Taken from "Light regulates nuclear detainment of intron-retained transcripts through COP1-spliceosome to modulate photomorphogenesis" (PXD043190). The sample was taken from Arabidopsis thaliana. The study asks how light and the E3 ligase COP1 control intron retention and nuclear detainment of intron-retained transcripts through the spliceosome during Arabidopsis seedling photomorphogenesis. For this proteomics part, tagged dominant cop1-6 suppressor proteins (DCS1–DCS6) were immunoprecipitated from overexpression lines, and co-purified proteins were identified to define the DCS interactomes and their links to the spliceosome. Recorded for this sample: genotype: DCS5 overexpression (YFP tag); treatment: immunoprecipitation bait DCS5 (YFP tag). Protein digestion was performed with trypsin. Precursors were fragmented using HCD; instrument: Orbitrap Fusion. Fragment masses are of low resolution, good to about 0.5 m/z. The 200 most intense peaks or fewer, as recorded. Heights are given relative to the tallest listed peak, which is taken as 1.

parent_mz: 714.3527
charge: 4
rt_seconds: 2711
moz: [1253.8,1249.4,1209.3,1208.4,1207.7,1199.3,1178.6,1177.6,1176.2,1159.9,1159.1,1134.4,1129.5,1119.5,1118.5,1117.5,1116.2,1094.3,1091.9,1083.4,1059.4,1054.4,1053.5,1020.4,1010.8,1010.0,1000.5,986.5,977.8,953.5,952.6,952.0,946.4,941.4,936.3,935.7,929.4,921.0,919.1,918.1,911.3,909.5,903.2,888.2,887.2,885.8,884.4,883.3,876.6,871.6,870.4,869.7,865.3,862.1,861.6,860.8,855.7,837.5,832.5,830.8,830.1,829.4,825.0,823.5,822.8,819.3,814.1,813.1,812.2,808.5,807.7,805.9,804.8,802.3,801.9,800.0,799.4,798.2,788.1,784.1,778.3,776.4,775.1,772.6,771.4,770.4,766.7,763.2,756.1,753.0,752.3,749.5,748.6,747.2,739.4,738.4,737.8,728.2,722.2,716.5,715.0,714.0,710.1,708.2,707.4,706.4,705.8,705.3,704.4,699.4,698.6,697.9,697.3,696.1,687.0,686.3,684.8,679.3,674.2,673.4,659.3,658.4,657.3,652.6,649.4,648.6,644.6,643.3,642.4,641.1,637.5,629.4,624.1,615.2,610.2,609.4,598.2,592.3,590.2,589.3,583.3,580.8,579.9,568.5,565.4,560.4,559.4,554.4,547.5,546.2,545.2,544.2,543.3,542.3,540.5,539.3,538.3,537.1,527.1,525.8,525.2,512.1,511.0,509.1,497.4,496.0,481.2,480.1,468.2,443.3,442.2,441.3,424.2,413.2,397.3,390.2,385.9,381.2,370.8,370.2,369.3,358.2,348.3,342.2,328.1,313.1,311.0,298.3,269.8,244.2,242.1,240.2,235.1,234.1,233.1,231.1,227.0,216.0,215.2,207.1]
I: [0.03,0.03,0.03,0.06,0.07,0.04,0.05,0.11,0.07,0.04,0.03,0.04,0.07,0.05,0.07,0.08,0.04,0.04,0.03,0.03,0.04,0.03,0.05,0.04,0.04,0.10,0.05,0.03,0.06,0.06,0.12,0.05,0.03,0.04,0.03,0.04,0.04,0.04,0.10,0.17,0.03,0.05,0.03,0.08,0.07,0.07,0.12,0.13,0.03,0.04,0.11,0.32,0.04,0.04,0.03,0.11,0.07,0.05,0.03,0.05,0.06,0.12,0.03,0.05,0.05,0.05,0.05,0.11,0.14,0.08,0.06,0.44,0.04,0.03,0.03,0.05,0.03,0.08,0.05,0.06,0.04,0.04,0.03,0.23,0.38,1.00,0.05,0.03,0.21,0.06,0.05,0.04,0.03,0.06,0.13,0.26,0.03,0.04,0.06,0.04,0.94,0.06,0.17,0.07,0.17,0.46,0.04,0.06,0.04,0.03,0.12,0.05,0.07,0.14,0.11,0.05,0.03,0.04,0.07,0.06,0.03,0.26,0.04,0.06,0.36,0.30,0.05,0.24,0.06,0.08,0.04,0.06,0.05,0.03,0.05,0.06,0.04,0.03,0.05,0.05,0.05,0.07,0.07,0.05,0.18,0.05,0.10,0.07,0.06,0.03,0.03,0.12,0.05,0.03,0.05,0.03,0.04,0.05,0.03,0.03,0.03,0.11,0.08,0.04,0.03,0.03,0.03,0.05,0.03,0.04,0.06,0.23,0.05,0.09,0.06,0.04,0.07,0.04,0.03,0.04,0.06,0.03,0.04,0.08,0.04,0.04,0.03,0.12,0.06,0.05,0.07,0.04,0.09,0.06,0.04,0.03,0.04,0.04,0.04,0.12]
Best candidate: KAGLAPAEVDEDGKEINPHIPEYM(+15.99)SK, probability 99%
Modified residues: oxidation on M24
Monoisotopic mass: 2853.3855 Da
Matched intensity: 25%
Bond coverage: 12 of 25
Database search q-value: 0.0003
Residues the ladder does not order: K1-A5, P6-A7, E11-E15, I16-N17, P21-E22, M24-K26
Annotation: 381.2 [y3+] | 441.3 [b5+] | 511.0 [y8++] | 544.2 [y4+] | 545.2 [y4+ M+1] | 559.4 [y9++] | 609.4 [b7+] | 706.4 [y18+++] | 710.1 [precursor-H2O++++] | 738.4 [b8+] | 739.4 [b8+ M+1] | 756.1 [b15++] | 770.4 [y6+] | 771.4 [y6+ M+1] | 837.5 [b9+] | 869.7 [b17++] | 883.3 [y7+] | 918.1 [b18++] | 952.6 [b10+] | 953.5 [b10+ M+1]